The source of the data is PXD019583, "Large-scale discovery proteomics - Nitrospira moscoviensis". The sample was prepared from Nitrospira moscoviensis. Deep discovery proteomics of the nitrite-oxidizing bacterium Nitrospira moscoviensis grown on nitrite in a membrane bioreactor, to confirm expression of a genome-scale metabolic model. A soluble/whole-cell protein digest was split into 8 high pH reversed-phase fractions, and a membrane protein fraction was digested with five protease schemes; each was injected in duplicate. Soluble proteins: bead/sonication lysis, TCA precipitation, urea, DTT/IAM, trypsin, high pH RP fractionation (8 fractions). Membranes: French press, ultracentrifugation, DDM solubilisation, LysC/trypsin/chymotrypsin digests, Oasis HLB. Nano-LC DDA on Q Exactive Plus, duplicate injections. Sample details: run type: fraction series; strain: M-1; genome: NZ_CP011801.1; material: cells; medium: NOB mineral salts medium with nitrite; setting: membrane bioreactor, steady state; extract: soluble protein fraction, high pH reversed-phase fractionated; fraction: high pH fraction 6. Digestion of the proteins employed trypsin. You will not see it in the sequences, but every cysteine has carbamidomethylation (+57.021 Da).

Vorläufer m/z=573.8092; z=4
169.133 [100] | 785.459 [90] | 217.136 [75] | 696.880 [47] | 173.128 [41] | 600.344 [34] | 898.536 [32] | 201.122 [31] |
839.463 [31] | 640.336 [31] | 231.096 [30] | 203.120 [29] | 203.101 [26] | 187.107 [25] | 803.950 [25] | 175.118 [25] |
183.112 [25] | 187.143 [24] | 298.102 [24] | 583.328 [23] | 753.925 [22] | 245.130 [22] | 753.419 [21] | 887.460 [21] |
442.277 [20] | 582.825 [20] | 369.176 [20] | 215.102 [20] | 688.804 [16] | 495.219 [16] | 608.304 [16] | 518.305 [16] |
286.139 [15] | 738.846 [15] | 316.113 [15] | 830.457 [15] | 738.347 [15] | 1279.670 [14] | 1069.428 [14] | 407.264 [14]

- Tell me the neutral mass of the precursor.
  Neutral mass: 2291.208 Da; formula: (m/z − 1.00728) × 4.

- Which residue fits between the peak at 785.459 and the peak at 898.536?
  Between the peaks lies a gap of 113.077, matching leucine or isoleucine (L/I), for which the residue mass is 113.084.

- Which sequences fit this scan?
  * VTEADVATILDEHIGKGTPVAR (prob. 99%)

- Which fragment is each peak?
  175.118: y1; 442.277: y4; 600.344: y6; 785.459: y8; 898.536: y9; 518.305: y10²⁺; 582.825: y11²⁺; 1279.670: y12; 640.336: y12²⁺; 696.880: y13²⁺; 753.419: y14²⁺; 803.950: y15²⁺; 839.463: y16²⁺; 201.122: b2; 830.457: y16-H2O²⁺; 183.112: b2-H2O; 173.128: a2; 187.107: internal-DV-CO; 203.101: internal-TE-CO; 215.102: internal-DV; 231.096: internal-TE; 286.139: internal-ADV; 298.102: internal-EAD-H2O; 316.113: internal-EAD; 495.219: internal-LDEH; 583.328: y11²⁺ iso1; 753.925: y14²⁺ iso1

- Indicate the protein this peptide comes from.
  2Fe-2S Ferredoxin (NITMOv2_1739, A0A0K2GBB0), residues 79 to 100.